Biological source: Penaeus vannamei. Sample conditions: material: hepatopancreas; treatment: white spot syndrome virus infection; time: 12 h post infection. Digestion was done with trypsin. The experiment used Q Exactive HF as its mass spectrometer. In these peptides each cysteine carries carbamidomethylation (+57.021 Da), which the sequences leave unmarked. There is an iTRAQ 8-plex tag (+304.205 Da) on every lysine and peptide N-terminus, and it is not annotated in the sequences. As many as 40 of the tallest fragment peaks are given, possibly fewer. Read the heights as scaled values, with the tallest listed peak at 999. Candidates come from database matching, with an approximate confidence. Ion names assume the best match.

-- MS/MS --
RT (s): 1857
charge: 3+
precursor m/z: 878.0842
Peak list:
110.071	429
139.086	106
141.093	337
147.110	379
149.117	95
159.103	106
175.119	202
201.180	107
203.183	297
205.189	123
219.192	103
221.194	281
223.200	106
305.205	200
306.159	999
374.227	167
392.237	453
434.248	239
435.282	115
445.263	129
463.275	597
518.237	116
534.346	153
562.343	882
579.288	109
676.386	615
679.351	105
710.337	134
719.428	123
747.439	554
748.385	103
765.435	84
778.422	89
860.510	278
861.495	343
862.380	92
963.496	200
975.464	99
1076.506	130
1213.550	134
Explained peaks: 306.159 y2; 463.275 a2; 110.071 imm H; 434.248 b1; 175.119 y1; 963.496 b7; 1213.550 y10; 710.337 b11^2+; 1076.506 y9; 518.237 y4; 579.288 b9^2+; 679.351 b4; 975.464 y8; 862.380 y7; 778.422 b5
Assignment: EGTSVGQHGFDHTLDQTPDMR
Estimated probability: 99%
Alternative assignments: n/a
Modifications: only the fixed ones; Chemical formula: C103[13C]7H170N33[15N]O39S; Calculated mass: 2631.2290 Da; Bond coverage: 12 of 20; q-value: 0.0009; Protein match: glycerophosphocholine cholinephosphodiesterase (C7M84_000039, A0A423TXM4); Protein's organism: Penaeus vannamei; Measured neutral mass: 2631.231 Da; Order taken from the database: G2-S4, G6-Q7, H8-G9, F10-D11, D15-T17, P18-D19